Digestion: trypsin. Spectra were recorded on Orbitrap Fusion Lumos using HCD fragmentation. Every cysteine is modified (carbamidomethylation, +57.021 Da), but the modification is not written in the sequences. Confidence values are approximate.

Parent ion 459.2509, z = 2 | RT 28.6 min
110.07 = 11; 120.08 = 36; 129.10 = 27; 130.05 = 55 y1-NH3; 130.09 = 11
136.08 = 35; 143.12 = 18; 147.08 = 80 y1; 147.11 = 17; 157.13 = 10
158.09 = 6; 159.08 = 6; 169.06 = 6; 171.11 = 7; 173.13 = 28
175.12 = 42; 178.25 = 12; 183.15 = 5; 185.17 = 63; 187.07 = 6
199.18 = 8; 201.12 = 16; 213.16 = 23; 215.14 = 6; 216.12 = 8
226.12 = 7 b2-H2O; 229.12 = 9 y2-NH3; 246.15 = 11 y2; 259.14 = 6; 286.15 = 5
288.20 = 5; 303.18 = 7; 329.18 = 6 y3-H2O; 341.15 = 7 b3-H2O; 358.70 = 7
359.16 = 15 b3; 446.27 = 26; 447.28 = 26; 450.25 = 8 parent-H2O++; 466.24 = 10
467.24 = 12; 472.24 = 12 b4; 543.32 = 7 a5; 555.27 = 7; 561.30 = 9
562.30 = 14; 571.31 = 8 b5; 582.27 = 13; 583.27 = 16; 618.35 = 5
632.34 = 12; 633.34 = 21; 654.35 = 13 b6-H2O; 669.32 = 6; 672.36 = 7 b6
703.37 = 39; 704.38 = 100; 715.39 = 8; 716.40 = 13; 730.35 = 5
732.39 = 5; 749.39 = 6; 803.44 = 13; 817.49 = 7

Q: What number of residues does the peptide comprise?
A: 8 residues in total.

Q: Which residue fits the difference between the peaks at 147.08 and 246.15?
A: A difference of 99.07 is observed; it matches valine (V), residue mass 99.07.

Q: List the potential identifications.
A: DKDLVTVQ, high

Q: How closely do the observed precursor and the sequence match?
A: m/z (calc) = 459.2506; error = +0.7 ppm.